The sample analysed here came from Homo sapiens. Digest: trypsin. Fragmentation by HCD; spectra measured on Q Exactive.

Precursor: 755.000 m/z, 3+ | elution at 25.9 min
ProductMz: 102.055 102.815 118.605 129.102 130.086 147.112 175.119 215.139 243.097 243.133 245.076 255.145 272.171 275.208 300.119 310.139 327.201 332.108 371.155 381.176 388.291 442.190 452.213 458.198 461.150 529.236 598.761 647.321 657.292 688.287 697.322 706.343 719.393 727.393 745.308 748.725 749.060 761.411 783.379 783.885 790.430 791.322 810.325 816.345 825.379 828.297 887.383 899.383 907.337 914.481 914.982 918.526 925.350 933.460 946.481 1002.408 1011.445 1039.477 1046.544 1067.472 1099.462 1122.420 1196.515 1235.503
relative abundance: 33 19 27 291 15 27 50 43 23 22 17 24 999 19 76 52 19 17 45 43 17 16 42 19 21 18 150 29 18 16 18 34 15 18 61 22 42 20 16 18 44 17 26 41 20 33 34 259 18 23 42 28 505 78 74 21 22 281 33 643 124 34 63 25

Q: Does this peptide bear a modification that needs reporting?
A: Yes, namely acetylation on the N-terminus.

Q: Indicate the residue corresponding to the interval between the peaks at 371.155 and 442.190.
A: The match is alanine (A): gap 71.035, residue mass 71.037.

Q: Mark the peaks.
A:
102.06  E immonium
175.12  y1
243.10  b2
245.08  internal ED
255.15  y2-NH3
272.17  y2
300.12  b3
310.14  internal PPD
371.16  b4
381.18  internal DPAP
442.19  b5
452.21  internal PPDAA
458.20  internal GRED
598.76  y12(2+)
688.29  y6
745.31  y7
816.35  y8
887.38  y9
899.38  b9
1002.41  y10
1039.48  a11
1067.47  b11
1099.46  y11
1196.52  y12

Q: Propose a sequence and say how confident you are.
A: (ac)-AEGAAGREDPAPPDAAGGEDDPR (0.99)

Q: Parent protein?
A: Inactive phospholipase C-like protein 1 (PLCL1, Q15111), residues 2 to 24.

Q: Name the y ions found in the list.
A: y1, y2, y6, y7, y8, y9, y10, y11 and y12.

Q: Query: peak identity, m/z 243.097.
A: The signal at m/z 243.097 is annotated b2: the first 2 residues (AE), charge 1+.

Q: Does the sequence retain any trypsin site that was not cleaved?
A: 1 (after R7).